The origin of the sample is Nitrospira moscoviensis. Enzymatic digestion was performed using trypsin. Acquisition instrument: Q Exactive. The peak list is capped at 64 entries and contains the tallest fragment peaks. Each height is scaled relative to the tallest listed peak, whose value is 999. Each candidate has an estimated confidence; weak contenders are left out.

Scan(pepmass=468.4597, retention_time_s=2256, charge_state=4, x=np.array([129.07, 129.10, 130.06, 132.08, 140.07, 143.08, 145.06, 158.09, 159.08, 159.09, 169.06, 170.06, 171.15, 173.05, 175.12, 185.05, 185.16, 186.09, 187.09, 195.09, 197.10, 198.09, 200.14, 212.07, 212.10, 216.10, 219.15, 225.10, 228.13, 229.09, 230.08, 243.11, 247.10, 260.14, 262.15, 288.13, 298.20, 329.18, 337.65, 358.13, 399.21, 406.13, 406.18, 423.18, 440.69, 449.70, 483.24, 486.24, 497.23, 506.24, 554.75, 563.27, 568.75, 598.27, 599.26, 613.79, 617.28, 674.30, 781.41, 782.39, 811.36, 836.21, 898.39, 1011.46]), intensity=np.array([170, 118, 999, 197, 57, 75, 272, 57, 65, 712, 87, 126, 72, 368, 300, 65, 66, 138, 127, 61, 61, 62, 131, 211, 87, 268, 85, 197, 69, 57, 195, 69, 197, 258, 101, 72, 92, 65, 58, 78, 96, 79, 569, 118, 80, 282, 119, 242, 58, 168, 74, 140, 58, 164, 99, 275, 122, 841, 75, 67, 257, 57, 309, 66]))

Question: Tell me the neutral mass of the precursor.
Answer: From (m/z − 1.00728) × 4 we get 1869.810 Da.

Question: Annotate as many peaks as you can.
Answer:
ion	m/z
y1 +R	175.12
y2 +S	262.15
y3 +H	399.21
y4 +S	486.24
y5 +M	617.28
y6 +G	674.30
y6²⁺	337.65
y7 +H	811.36
y7²⁺	406.18
y8 +S	898.39
y8²⁺	449.70
y9²⁺ +L	506.24
y10²⁺ +N	563.27
y11²⁺ +T	613.79
b2 +DG	173.05
b3 +G	230.08
b4 +Q	358.13
b11²⁺	599.26
y1-NH3	158.09
y8-H2O²⁺	440.69
y9-H2O²⁺	497.23
y10-NH3²⁺	554.75
b3-H2O	212.07
a2	145.06
int GQ	186.09
int HG	195.09
int SH-CO	197.10
int TN-H2O	198.09
int NL-CO	200.14
int TN	216.10
int SH	225.10
int NL	228.13
int GGQ	243.11
int TW-CO	260.14
int TW	288.13
int TNL	329.18
W immonium	159.09

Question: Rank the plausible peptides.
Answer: DGGQTWTNLSHGMSHSR, probability 0.99